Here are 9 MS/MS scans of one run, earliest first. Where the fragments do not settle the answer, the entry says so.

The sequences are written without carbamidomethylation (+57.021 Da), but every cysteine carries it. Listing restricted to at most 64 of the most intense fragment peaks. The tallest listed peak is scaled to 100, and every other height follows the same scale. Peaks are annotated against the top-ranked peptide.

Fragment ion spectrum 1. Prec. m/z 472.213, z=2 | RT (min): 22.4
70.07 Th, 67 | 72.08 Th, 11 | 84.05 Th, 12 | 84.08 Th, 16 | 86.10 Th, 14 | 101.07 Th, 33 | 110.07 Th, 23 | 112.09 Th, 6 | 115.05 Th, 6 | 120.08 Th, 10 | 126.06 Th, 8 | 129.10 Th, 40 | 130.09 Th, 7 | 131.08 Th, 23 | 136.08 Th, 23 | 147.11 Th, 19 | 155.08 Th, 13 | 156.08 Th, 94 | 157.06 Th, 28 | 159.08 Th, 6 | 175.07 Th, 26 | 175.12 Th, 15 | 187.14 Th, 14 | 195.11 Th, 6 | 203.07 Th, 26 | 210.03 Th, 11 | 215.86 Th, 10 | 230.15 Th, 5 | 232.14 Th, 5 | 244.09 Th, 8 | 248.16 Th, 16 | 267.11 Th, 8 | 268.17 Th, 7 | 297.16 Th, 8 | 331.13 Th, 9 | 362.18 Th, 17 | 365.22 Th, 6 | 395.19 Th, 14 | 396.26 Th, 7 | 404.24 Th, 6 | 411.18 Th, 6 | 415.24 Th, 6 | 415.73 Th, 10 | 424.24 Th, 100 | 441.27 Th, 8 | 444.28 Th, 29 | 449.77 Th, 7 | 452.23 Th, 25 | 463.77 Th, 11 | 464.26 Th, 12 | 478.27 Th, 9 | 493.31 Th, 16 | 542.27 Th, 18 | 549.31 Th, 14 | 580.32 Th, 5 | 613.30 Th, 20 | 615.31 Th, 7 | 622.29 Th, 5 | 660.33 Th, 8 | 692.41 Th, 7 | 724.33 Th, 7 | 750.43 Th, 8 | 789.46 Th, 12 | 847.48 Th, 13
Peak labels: 147.11 [y1], 248.16 [y2], 395.19 [y3], 542.27 [y4], 613.30 [y5], 203.07 [b2], 331.13 [b3], 129.10 [y1-H2O], 130.09 [y1-NH3], 230.15 [y2-H2O], 478.27 [y4-CH4SO], 549.31 [y5-CH4SO], 724.33 [y6-NH3], 362.18 [y6-H2O++], 175.07 [a2], 84.05 [immonium Q-NH3], 84.08 [immonium K-NH3], 101.07 [immonium Q], 120.08 [immonium F]
Peptide call: SDQAFM[Oxidation]TK
Probability correct: 0.99

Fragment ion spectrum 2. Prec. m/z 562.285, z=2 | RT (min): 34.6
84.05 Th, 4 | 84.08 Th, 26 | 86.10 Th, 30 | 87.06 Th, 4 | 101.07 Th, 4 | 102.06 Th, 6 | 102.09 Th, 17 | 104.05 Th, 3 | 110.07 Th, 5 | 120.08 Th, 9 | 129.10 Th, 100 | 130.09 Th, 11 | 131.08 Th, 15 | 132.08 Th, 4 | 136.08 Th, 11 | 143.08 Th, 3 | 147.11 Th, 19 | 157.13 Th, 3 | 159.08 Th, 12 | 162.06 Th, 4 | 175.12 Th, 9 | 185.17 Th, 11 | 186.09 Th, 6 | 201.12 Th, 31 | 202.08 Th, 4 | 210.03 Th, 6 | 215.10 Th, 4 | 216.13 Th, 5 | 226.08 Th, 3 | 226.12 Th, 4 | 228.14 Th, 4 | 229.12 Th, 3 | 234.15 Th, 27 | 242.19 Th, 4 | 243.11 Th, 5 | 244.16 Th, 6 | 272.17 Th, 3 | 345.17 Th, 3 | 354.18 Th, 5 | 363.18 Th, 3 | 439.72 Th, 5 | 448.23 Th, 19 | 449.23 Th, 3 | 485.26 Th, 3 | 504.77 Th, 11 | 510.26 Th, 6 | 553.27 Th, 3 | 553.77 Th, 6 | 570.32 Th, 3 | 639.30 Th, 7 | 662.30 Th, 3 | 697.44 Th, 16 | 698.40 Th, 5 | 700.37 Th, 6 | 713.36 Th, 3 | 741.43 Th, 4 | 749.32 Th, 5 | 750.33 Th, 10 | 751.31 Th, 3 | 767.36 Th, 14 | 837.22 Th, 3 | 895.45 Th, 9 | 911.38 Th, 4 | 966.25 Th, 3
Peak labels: 147.11 [y1], 234.15 [y2], 363.18 [y3], 510.26 [y4], 639.30 [y5], 767.36 [y6], 895.45 [y7], 448.23 [y7++], 504.77 [y8++], 229.12 [b2], 129.10 [y1-H2O], 130.09 [y1-NH3], 216.13 [y2-H2O], 345.17 [y3-H2O], 750.33 [y6-NH3], 439.72 [y7-NH3++], 201.12 [a2], 553.77 [precursor-NH3++], 84.05 [immonium E-H2O], 84.08 [immonium K-NH3], 86.10 [immonium L/I], 101.07 [immonium Q], 102.06 [immonium E], 120.08 [immonium F]
Peptide call: N[Deamidated]LKQEFESK
Probability correct: 0.99

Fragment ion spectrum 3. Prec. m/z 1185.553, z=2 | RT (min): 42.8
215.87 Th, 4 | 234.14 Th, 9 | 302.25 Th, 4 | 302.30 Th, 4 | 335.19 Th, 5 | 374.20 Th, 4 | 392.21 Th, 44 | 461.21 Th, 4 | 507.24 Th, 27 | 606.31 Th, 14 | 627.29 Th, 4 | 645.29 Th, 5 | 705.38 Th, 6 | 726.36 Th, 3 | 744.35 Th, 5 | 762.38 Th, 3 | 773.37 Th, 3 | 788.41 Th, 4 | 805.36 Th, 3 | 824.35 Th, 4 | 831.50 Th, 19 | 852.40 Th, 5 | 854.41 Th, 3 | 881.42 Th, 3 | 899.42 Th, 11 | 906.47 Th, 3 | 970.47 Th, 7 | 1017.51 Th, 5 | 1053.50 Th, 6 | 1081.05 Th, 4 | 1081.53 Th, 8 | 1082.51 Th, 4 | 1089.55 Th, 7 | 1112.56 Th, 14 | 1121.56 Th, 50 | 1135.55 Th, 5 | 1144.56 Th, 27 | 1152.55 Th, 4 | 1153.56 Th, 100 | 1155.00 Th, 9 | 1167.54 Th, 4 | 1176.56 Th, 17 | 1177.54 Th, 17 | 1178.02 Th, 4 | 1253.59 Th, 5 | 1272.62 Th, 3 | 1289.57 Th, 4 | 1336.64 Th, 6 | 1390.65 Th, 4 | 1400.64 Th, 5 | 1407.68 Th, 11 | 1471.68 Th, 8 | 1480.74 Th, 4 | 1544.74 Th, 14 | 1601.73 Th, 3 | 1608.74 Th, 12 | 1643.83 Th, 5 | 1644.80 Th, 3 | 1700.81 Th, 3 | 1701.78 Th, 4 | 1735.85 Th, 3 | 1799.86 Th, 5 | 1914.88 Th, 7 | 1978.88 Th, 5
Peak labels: 234.14 [y2], 335.19 [y3], 392.21 [y4], 507.24 [y5], 606.31 [y6], 705.38 [y7], 1400.64 [y13], 1471.68 [y14], 1608.74 [y15], 854.41 [y16++], 461.21 [b4], 762.38 [b7], 899.42 [b8], 970.47 [b9], 1978.88 [b18], 374.20 [y4-H2O], 645.29 [b6-H2O], 744.35 [b7-H2O], 881.42 [b8-H2O], 906.47 [b9-CH4SO], 1601.73 [b15-CH4SO], 824.35 [b15-H2O++], 1700.81 [b16-CH4SO], 1914.88 [b18-CH4SO], 1153.56 [precursor-CH4SO++], 1176.56 [precursor-H2O++]
Peptide call: EALM[Oxidation]TTVHAM[Dioxidation]TATQMVVDGTSK
Probability correct: 0.60
Not ruled out: EALM[Oxidation]TTVHAMTATQM[Dioxidation]VVDGTSK (confidence 0.25)
The site of the modification is ambiguous.

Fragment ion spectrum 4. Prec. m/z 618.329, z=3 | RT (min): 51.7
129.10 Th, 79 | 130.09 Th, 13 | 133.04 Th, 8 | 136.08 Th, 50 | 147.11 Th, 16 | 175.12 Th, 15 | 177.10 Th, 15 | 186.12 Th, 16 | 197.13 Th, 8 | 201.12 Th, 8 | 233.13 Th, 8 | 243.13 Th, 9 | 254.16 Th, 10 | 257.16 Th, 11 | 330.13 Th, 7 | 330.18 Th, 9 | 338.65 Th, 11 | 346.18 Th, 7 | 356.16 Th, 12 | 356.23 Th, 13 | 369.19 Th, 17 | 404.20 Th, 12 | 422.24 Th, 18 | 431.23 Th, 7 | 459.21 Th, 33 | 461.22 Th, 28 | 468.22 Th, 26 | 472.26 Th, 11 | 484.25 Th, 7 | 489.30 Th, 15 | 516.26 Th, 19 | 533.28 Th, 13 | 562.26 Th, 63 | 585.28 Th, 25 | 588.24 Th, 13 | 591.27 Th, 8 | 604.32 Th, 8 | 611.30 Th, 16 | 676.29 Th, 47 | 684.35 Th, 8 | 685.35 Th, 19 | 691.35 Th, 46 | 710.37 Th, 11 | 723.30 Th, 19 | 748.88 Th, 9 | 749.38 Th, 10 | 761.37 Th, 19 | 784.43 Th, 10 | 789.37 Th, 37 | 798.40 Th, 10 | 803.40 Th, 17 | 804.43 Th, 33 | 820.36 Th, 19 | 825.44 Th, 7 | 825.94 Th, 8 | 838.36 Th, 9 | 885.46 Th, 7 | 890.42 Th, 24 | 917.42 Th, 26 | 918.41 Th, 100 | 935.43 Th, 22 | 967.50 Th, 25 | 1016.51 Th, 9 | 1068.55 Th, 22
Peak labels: 175.12 [y1], 489.30 [y3], 604.32 [y4], 691.35 [y5], 346.18 [y5++], 804.43 [y6], 967.50 [y7], 484.25 [y7++], 1068.55 [y8], 684.35 [y11++], 748.88 [y12++], 798.40 [y13++], 257.16 [b3], 356.23 [b4], 685.35 [b7], 784.43 [b8], 885.46 [b9], 516.26 [b10-NH3++], 330.13 [internal EAE], 136.08 [immonium Y], 749.38 [y12++ isotope]
Peptide call: AGKVEAEVTYLSDKWR picked at isotope +1
Probability correct: 0.99

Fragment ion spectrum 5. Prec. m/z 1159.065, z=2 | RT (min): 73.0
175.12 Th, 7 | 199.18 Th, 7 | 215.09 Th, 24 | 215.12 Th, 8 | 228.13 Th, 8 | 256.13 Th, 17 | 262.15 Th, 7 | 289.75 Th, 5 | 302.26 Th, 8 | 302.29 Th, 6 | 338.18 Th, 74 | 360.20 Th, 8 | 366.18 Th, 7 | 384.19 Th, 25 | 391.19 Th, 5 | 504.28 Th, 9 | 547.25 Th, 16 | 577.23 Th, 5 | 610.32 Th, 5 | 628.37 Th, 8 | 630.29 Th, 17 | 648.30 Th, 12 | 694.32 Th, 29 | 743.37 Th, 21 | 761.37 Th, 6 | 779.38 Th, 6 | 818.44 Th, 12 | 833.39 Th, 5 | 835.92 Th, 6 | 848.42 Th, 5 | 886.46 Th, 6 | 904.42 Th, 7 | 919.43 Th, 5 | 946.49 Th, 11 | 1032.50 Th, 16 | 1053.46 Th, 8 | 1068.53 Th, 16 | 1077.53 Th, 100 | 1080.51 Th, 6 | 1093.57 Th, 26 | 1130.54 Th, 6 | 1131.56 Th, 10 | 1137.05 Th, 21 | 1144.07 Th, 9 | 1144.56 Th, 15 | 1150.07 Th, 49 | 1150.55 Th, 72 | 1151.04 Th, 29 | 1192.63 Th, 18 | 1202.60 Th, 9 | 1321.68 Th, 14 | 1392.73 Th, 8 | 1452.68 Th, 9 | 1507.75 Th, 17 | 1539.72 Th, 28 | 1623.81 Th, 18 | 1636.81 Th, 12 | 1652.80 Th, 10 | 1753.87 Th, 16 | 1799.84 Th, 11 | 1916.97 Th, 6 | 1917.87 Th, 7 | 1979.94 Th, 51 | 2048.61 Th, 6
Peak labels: 338.18 [y2], 694.32 [y6], 610.32 [y11++], 256.13 [b2], 384.19 [b3], 547.25 [b4], 648.30 [b5], 761.37 [b6], 848.42 [b7], 1623.81 [b14], 1979.94 [b18], 1068.53 [b19++], 833.39 [y7-NH3], 904.42 [y8-NH3], 1032.50 [y9-NH3], 1131.56 [y10-NH3], 1202.60 [y11-NH3], 1452.68 [y13-NH3], 1539.72 [y14-NH3], 1652.80 [y15-NH3], 1753.87 [y16-NH3], 366.18 [b3-H2O], 630.29 [b5-H2O], 743.37 [b6-H2O], 1080.51 [b9-H2O], 228.13 [a2], 1150.07 [precursor-H2O++], 1150.55 [precursor-NH3++]
Peptide call: [Formyl]-NIQYTISSYAVQARPSGDRY
Probability correct: 0.90

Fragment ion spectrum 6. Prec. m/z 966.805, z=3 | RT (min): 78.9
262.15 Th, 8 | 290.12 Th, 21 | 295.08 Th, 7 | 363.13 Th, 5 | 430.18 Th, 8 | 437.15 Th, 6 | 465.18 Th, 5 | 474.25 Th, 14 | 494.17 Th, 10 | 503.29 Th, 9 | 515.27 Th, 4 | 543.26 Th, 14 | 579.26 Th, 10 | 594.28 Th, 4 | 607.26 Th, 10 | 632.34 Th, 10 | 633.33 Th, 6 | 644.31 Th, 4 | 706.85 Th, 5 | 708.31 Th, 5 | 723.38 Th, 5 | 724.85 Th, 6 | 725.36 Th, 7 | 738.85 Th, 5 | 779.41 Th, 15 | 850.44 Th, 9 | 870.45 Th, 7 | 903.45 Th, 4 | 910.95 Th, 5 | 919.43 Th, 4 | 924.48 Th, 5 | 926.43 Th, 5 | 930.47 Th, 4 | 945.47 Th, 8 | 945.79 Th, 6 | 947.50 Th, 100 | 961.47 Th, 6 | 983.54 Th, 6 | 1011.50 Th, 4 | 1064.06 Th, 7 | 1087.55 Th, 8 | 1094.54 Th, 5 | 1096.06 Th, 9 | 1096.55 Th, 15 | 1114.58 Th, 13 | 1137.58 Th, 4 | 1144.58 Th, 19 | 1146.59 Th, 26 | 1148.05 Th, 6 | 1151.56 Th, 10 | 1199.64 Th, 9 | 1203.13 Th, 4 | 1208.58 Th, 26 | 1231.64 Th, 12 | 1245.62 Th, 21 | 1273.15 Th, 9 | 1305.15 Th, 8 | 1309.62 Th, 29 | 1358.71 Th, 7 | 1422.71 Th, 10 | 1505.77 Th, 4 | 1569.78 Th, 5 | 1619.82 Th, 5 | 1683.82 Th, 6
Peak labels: 262.15 [y2], 503.29 [y4], 632.34 [y5], 779.41 [y6], 850.44 [y7], 947.50 [y8], 474.25 [y8++], 1094.54 [y9], 1151.56 [y10], 1208.58 [y11], 1309.62 [y12], 1422.71 [y13], 1569.78 [y14], 1683.82 [y15], 910.95 [y16++], 961.47 [y17++], 1096.06 [y20++], 1146.59 [y21++], 1203.13 [y22++], 1231.64 [y23++], 437.15 [b4], 494.17 [b5], 607.26 [b6], 708.31 [b7], 738.85 [b14++], 930.47 [y8-NH3], 1144.58 [y11-CH4SO], 1245.62 [y12-CH4SO], 1358.71 [y13-CH4SO], 1505.77 [y14-CH4SO], 1619.82 [y15-CH4SO], 1064.06 [y20-CH4SO++], 1087.55 [y20-NH3++], 1114.58 [y21-CH4SO++], 1137.58 [y21-H2O++], 1199.64 [y23-CH4SO++], 579.26 [a6], 945.47 [precursor-CH4SO+++], 295.08 [internal MM[Dioxidation]], 363.13 [internal TGGM[Oxidation]], 465.18 [internal MM[Dioxidation]GI], 1096.55 [y20++ isotope]
Peptide call: AAMM[Dioxidation]GITGLVTHNFLTGGM[Oxidation]PAFEQISR
Probability correct: 0.55
Not ruled out: AAM[Dioxidation]MGITGLVTHNFLTGGM[Oxidation]PAFEQISR (confidence 0.30)
The site of the modification is ambiguous.

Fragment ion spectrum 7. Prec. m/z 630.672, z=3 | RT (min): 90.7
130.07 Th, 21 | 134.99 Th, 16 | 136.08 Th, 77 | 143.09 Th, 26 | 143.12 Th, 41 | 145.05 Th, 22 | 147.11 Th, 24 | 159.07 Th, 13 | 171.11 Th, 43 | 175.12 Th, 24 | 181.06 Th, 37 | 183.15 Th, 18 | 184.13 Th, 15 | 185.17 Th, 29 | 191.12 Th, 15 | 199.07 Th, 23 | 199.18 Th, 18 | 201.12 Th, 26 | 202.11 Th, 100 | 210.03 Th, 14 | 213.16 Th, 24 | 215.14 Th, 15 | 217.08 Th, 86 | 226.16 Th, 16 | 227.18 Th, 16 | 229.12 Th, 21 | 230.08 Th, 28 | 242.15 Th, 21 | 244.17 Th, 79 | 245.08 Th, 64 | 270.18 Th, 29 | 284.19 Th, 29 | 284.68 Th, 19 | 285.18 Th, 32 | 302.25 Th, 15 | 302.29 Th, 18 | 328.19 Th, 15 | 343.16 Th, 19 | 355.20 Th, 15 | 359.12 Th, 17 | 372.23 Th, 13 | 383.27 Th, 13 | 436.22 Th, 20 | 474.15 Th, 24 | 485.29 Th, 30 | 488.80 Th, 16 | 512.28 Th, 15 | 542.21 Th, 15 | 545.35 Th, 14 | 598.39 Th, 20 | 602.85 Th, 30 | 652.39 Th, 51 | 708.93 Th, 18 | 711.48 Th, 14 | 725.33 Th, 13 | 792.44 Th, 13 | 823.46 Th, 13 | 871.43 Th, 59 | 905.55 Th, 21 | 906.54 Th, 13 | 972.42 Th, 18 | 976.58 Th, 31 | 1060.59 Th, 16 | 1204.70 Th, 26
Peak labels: 147.11 [y1], 244.17 [y2], 372.23 [y3], 598.39 [y5], 711.48 [y6], 905.55 [y8], 976.58 [y9], 488.80 [y9++], 545.35 [y10++], 1204.70 [y11], 602.85 [y11++], 652.39 [y12++], 708.93 [y13++], 823.46 [y15++], 245.08 [b2], 359.12 [b3], 474.15 [b4], 226.16 [y2-H2O], 355.20 [y3-NH3], 217.08 [a2], 242.15 [internal IAG], 328.19 [internal DLV], 343.16 [internal NDL]
Peptide call: DENDLVDIAGHILLQPK
Probability correct: 0.99

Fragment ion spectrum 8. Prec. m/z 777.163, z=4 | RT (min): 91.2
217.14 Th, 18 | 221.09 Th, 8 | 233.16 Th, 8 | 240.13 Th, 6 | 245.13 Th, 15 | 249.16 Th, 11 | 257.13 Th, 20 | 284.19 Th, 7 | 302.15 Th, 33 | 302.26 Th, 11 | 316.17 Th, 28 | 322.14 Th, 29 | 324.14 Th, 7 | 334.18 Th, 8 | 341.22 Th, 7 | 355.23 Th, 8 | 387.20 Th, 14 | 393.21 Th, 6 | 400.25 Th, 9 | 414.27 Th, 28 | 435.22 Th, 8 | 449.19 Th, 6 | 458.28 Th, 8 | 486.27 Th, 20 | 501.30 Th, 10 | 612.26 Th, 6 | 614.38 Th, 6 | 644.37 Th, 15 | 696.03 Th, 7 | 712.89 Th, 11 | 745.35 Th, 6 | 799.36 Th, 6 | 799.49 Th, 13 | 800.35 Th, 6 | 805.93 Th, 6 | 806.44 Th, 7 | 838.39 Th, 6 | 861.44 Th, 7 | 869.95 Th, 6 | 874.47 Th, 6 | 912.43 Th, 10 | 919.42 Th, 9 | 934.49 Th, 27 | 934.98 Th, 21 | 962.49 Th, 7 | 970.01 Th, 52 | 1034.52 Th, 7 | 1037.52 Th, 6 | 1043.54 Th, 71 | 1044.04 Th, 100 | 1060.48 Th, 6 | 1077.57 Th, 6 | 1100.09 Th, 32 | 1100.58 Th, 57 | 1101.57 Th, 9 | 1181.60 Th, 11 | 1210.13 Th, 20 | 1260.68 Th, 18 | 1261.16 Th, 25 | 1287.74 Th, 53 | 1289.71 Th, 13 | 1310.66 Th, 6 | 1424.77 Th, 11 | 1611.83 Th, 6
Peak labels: 414.27 [y4], 501.30 [y5], 614.38 [y6], 799.49 [y8], 400.25 [y8++], 1287.74 [y12], 644.37 [y12++], 1424.77 [y13], 712.89 [y13++], 805.93 [y14++], 869.95 [y15++], 934.49 [y16++], 970.01 [y17++], 1043.54 [y18++], 696.03 [y18+++], 1100.09 [y19++], 1181.60 [y20++], 1210.13 [y21++], 302.15 [b3], 486.27 [b5], 861.44 [y15-NH3++], 1034.52 [y18-H2O++], 458.28 [a5], 217.14 [internal ML-CO], 221.09 [internal GY], 245.13 [internal ML], 284.19 [internal LAV], 316.17 [internal AML], 322.14 [internal TGY], 324.14 [internal WH], 387.20 [internal AMLA], 435.22 [internal TGYL], 806.44 [y14++ isotope], 1044.04 [y18++ isotope], 1100.58 [y19++ isotope]
Peptide call: VAMLAVTGYLFAEQWHPLYDGKLSPGLK picked at isotope +1
Probability correct: 0.99

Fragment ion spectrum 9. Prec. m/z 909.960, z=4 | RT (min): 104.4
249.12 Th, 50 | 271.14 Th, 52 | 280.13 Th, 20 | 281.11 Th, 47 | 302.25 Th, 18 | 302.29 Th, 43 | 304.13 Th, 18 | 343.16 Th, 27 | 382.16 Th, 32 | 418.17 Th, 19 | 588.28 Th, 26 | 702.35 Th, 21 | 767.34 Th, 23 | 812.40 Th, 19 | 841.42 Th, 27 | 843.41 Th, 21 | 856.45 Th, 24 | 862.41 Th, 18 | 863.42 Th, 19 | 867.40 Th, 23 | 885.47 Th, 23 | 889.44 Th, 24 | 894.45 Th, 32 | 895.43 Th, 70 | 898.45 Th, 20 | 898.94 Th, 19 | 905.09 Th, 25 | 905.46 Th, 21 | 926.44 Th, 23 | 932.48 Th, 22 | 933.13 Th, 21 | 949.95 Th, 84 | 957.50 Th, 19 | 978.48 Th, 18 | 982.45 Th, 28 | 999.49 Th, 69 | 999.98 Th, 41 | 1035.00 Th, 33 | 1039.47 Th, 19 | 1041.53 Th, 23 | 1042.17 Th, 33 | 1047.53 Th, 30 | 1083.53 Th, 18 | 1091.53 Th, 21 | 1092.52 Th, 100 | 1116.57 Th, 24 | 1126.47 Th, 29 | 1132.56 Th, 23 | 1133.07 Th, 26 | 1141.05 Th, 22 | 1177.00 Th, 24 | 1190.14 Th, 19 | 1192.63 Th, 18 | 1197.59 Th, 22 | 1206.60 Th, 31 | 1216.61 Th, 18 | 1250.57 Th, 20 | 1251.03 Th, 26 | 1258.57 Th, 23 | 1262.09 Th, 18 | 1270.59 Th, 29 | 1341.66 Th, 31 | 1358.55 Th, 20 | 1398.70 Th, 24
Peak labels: 281.11 [y2], 382.16 [y3], 841.42 [y22+++], 271.14 [b3], 418.17 [b4], 588.28 [b6], 885.47 [b9], 812.40 [b15++], 926.44 [b17++], 894.45 [b24+++], 999.49 [b10-NH3], 905.46 [precursor-H2O++++], 343.16 [internal IND], 702.35 [internal PYVIND]
Peptide call: AAQM[Oxidation]GILALMVHEELNNKPYVINDLLGAGYTFN[Deamidated]
Probability correct: 0.20
Not ruled out: AAQM[Oxidation]GILALMVHEELNNKPYVIN[Deamidated]DLLGAGYTFN (confidence 0.10); AAQM[Oxidation]GILALMVHEELNN[Deamidated]KPYVINDLLGAGYTFN (confidence 0.10); AAQM[Oxidation]GILALMVHEELN[Deamidated]NKPYVINDLLGAGYTFN (confidence 0.10)
The site of the modification is ambiguous.

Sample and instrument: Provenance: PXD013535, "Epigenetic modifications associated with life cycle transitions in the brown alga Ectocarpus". The sample comes from Ectocarpus siliculosus. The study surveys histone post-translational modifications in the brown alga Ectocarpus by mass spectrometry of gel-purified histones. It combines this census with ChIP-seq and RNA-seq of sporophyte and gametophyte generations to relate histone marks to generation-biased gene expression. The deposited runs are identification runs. The sample: strain: Ec32; material: histones from isolated nuclei; extract: acid-extracted histones, SDS-PAGE gel band, protease digest. Digestion: trypsin. The peptide ions were fragmented by HCD; the mass spectrometer was Q Exactive HF-X.